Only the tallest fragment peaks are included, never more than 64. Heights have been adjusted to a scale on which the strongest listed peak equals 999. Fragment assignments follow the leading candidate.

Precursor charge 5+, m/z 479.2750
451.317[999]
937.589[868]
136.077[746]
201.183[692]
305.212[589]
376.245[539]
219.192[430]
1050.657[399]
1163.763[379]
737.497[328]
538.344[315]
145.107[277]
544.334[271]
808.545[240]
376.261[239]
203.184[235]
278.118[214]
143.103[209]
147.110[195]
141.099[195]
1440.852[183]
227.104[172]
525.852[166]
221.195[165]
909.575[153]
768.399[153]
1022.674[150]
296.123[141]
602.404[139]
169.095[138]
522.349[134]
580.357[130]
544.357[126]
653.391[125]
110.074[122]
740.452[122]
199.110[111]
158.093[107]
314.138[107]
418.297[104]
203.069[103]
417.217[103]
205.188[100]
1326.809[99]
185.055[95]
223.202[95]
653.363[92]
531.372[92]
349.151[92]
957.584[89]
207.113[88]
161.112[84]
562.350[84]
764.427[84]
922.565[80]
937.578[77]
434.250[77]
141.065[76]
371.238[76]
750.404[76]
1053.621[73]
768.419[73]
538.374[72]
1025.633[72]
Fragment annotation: 451.317 -> y1 +K[+304.2054] | 538.344 -> y2 +S | 653.363 -> y3 +D | 768.399 -> y4 +D | 737.497 -> b1 +[+304.2054]-K[+304.2054] | 808.545 -> b2 +A | 937.589 -> b3 +E | 1050.657 -> b4 +I | 525.852 -> b4²⁺ | 1163.763 -> b5 +L | 1326.809 -> b6 +Y | 1440.852 -> b7 +N | 750.404 -> y4-H2O | 909.575 -> a3 | 1022.674 -> a4 | 349.151 -> int(YNA) | 136.077 -> imm(Y) | 305.212 -> intact tag
Potential peptides:
- [+304.2054]-K[+304.2054]AEILYNAIDDSK[+304.2054] - confident, 99%
Mods: an iTRAQ 8-plex tag on the N-terminus, an iTRAQ 8-plex tag on K1 and an iTRAQ 8-plex tag on K13
Elemental formula: C86[13C]21H178N25[15N]3O32
Calculated mass: 2391.3778 Da
Matched intensity: 46%
Bonds covered: 11 of 12
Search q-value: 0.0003
Organism: Arachis hypogaea
Order not fixed by the main ion series: A8-I9

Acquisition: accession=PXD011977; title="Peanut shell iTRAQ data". Species sampled: Arachis hypogaea. The protein sample was treated with trypsin for digestion. These spectra were measured on TripleTOF 5600.